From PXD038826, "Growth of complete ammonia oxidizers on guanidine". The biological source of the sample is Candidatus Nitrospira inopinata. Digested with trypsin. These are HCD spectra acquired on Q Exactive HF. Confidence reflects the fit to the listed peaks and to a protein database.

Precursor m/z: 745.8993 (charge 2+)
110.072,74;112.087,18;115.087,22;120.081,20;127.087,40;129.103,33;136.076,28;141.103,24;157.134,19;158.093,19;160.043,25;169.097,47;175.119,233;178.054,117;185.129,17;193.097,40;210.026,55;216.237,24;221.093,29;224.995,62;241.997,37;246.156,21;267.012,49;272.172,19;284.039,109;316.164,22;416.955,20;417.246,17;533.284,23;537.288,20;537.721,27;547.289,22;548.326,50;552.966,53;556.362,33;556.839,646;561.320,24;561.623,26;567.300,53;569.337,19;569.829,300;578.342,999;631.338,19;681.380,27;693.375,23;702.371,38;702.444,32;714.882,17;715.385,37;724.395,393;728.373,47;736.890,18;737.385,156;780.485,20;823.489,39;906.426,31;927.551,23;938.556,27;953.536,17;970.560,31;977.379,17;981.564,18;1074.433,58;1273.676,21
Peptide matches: not identified